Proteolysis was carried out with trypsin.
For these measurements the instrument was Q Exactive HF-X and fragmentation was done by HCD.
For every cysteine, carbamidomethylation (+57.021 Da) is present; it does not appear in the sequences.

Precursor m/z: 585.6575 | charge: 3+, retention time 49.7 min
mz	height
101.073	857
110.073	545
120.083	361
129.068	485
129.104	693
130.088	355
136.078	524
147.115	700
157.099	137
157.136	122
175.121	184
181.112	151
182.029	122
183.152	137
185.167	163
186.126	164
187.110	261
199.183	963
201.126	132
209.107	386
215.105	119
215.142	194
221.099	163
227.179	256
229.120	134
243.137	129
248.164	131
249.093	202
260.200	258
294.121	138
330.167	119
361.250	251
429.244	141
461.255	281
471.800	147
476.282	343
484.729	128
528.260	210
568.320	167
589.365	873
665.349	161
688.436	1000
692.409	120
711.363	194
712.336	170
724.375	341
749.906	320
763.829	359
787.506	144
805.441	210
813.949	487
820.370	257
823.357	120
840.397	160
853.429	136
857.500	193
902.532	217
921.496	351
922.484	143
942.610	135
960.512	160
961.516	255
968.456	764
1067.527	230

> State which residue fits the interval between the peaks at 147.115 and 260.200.
Observed 113.085, residue mass 113.084, matched to leucine or isoleucine (L/I).

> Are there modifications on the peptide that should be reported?
Yes; deamidation on N13.

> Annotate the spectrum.
  688.436 y6
  589.365 y5
  101.073 a2
  968.456 b9
  147.115 y1
  129.104 y1-H2O
  813.949 y14++
  129.068 b2
  130.088 y1-NH3
  476.282 y4
  187.110 DV-CO internal
  260.200 y2
  361.250 y3
  1067.527 b10
  902.532 y8
  528.260 b5
  805.441 y14-NH3++
  215.142 TI internal
  787.506 y7
  429.244 VIN[+0.9840]T internal
  853.429 b8
  229.120 VE internal
  201.126 VE-CO internal
  484.729 b9++
  692.409 y12++
  215.105 DV internal

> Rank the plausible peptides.
GAQDRPVEDVVIN[+0.9840]TIK (0.99)

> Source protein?
Peptidyl-prolyl cis-trans isomerase (BTBSAS_220004, A0A1D2LSK3, Brochothrix thermosphacta), residues 178 to 193.